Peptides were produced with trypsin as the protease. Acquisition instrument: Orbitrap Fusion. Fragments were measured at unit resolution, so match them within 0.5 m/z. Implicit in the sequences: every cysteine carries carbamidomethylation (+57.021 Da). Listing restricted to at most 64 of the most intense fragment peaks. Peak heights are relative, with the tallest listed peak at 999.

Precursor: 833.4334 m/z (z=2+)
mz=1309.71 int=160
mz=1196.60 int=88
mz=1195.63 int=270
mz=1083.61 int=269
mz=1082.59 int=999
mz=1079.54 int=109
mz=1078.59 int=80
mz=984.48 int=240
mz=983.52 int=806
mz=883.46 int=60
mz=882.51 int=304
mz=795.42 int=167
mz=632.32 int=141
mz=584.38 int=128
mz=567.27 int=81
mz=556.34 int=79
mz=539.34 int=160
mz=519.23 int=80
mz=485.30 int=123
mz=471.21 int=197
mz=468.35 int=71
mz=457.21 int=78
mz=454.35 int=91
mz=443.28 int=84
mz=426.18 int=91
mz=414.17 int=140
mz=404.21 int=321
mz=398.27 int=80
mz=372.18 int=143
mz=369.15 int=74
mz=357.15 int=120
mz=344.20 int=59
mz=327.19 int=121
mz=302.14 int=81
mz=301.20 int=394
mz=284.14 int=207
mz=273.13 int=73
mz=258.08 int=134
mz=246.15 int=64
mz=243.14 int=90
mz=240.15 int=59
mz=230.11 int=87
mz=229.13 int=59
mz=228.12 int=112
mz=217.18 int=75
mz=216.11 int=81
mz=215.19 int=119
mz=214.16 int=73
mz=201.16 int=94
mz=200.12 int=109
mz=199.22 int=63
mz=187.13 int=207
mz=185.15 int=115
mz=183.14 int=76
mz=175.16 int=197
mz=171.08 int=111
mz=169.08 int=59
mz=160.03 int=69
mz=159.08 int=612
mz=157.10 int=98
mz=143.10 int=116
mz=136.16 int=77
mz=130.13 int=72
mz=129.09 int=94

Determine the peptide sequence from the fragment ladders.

The neutral mass is 1664.852 Da for the 2+ precursor at m/z 833.4334.

y-ion series, C-terminus onward, starting at 19.018 (water plus a proton):
y1 175.16: +156.14 = R
y2 246.15: +70.99 = A
y4 404.21: +158.06 = a gap that fits A + S, or G + T (order open)
y5 519.23: +115.02 = D
y6 632.32: +113.09 = L/I
y7 795.42: +163.10 = Y
y8 882.51: +87.09 = S
y9 983.52: +101.01 = T
y10 1082.59: +99.07 = V
y11 1195.63: +113.04 = L/I
y12 1309.71: +114.08 = N
Beyond the last y ion, up to the whole peptide (MH+): 356.15 = a gap that this step does not resolve

b-ion ladder, read starting at the N-terminus, from a single proton (1.007):
b2 171.08: +170.07 = a gap that fits A + V, or G + L/I (order open)
b3 357.15: +186.07 = W
b4 471.21: +114.06 = N
b5 584.38: +113.17 = L/I

Combined: (170.07 Da)WNLVTSYLD(158.06 Da)AR. These steps give only the mass of each gap. Each L may be isoleucine.

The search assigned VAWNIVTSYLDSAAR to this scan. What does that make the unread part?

Gap 170.07 -> VA (170.106)
Gap 158.06 -> SA (158.069)
The peptide's calculated mass is 1664.852 Da.

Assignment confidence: near certain, 99%
Peak identities: y1+ (175.16) | y2+ (246.15) | y4+ (404.21) | y5+ (519.23) | y6+ (632.32) | y7+ (795.42) | y7++ (398.27) | y8+ (882.51) | y9+ (983.52) | y10+ (1082.59) | y11+ (1195.63) | y12+ (1309.71) | b2+ (171.08) | b3+ (357.15) | b4+ (471.21) | b5+ (584.38) | y1-H2O+ (157.10) | y2-H2O+ (228.12) | b4-NH3+ (454.35) | b5-NH3+ (567.27) | a2+ (143.10) | a4+ (443.28) | a5+ (556.34) | immonium Y (136.16) | immonium W (159.08) | y8+ iso1 (883.46) | y9+ iso1 (984.48) | y10+ iso1 (1083.61) | y11+ iso1 (1196.60)